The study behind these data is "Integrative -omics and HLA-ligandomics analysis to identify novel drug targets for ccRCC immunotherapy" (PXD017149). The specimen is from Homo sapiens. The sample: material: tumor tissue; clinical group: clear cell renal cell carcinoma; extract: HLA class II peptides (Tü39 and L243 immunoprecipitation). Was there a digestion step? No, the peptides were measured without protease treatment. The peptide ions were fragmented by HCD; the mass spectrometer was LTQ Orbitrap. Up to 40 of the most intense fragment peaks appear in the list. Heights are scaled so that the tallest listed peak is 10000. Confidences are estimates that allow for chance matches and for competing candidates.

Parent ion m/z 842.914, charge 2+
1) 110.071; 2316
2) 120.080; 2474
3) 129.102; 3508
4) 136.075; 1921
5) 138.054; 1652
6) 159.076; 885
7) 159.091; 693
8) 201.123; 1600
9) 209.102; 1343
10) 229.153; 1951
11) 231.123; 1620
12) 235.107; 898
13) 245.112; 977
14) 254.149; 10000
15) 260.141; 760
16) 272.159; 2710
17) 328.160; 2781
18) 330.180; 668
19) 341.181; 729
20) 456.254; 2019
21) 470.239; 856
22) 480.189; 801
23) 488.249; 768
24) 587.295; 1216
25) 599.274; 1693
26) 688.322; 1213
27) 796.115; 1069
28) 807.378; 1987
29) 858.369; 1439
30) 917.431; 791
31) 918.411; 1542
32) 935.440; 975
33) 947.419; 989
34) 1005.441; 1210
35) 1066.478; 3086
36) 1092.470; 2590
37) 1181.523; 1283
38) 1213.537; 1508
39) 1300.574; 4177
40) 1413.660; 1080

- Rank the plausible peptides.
  ASLLSFMQGYMKHAT
Assignment confidence: 99%

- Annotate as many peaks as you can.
  110.071 [Imm-H]; 120.080 [Imm-F]; 136.075 [Imm-Y]; 159.076 [b2]; 201.123 [internal SL]; 209.102 [internal HA]; 235.107 [internal SF]; 254.149 [b3-H2O]; 260.141 [internal MK]; 272.159 [b3]; 328.160 [y3]; 456.254 [y4]; 480.189 [internal MQGY]; 587.295 [y5]; 807.378 [y7]; 917.431 [y8-H2O]; 918.411 [y8-NH3]; 935.440 [y8]; 1066.478 [y9]; 1213.537 [y10]; 1300.574 [y11]; 1413.660 [y12]

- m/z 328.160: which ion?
  Assignment for m/z 328.160: y3, i.e. the last 3 residues (HAT), charge 1+.

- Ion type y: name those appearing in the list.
  y3, y4, y5, y7, y8, y9, y10, y11 and y12.

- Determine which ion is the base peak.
  The peak at m/z 254.149 comes from b3-H2O, that is, the first 3 residues (ASL), charge 1+ after loss of water.

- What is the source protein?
  Apolipoprotein C-III (APOC3, P02656), residues 26 to 40.